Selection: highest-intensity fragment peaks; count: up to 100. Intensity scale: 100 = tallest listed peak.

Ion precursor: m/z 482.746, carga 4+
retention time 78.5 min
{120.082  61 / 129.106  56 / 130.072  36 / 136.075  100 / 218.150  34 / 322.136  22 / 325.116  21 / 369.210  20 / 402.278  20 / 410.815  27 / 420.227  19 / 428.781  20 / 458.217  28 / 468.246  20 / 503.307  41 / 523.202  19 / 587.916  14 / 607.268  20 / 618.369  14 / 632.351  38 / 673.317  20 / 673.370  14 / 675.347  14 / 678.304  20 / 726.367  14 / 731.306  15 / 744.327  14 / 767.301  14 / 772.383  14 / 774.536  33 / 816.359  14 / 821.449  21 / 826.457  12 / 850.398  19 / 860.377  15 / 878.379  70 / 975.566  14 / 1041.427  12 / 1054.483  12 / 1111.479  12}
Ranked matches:
#1 AEAKEDSFYAALETALAK: 60%
#2 none of these: 40%
Fragment matches: imm(Y) at 136.075; b8 at 878.379; imm(F) at 120.082; y6 at 632.351; y2 at 218.150; y4 at 402.278; a8 at 850.398; b8-H2O at 860.377

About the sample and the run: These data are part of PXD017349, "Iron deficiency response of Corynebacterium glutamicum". Sample from Corynebacterium glutamicum ATCC 13032. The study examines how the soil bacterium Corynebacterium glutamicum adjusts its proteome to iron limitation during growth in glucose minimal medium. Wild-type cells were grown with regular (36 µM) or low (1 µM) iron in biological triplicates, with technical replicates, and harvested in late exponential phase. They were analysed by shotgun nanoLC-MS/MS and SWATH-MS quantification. The sample: strain: ATCC 13032; genotype: wild type; material: cells; medium: glucose minimal medium; time: late exponential phase; treatment: regular iron; dose: 36 µM iron. Digest: trypsin. Instrument used: TripleTOF 6600.